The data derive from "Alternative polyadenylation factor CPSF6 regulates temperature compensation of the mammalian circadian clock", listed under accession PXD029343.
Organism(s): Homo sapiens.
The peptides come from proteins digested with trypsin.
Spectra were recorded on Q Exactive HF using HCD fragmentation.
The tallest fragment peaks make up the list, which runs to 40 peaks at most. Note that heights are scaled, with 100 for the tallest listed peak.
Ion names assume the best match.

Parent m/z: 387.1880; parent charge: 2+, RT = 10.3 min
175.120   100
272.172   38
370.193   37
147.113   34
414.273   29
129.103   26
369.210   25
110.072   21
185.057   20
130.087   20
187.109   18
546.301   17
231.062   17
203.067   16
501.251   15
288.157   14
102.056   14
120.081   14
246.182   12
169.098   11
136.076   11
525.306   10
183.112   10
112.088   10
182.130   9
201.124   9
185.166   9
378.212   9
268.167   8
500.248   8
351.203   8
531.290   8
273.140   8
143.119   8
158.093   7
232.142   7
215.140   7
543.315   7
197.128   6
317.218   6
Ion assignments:
102.056,Imm-E
129.103,y1-18
130.087,y1-17
147.113,y1
203.067,a2
231.062,b2
246.182,y2
268.167,internal-PAV
317.218,y3
414.273,y4
525.306,y5-18
543.315,y5
Putative IDs:
  DDEPAVK, 0.99
Mods: none | Molecular formula: C32H52N8O14 | Calculated monoisotopic mass: 772.3603 Da | Error: +1.5 ppm | Backbone bonds with an ion: 5 of 6 | Protein match: Quinone oxidoreductase-like protein 1 (CRYZL1, O95825) | Protein positions: 232-238 | Species: Homo sapiens | Neutral mass: 772.361 Da | Residues the ladder does not order: none